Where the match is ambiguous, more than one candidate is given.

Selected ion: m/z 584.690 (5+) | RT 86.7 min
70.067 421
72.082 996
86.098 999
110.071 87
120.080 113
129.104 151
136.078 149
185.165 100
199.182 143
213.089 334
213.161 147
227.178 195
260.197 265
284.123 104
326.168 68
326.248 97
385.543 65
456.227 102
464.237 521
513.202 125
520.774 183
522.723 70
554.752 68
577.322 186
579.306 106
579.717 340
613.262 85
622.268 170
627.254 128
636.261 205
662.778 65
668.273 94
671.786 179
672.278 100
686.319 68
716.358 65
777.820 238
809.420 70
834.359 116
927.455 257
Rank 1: EDAFRGDHDDIAPDLVIIPNHGFDLK [highly likely, 90%]
Calculated mass: 2918.4199 Da
Share of listed intensity explained: 74%
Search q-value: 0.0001
Protein match: Nucleotide pyrophosphatase (HFX_0702, I3R2G5)
Peaks accounted for: imm(P) (70.067) | imm(V) (72.082) | imm(L/I) (86.098) | imm(H) (110.071) | imm(F) (120.080) | y2 (260.197) | int(APD) (284.123) | int(PDL) (326.168) | y8^2 (464.237) | b9-18^2 (513.202) | y9^2 (520.774) | y10^2 (577.322) | y5 (579.306) | b10^2 (579.717) | b11-18^2 (627.254) | b11^2 (636.261) | b12-18^2 (662.778) | int(PNHGFD) (668.273) | b12^2 (671.786) | y6 (716.358) | b14^2 (777.820) | b15^2 (834.359) | y8 (927.455)

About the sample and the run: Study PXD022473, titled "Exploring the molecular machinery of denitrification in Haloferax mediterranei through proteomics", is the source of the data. The sample comes from Haloferax mediterranei ATCC 33500. Sample conditions: strain: R-4 (ATCC 33500); material: membrane fraction (detergent micelles); genotype: wild type; treatment: anaerobic with 50 mM nitrate (denitrifying); time: 6 days anaerobic incubation; medium: 20% salt water with 0.5% yeast extract; extract: Triton X-100 solubilised membrane proteins; method: reversed-phase peptide LC, positive ESI QTOF, Auto MS/MS. The proteins were cleaved with trypsin. Fragmented using CID.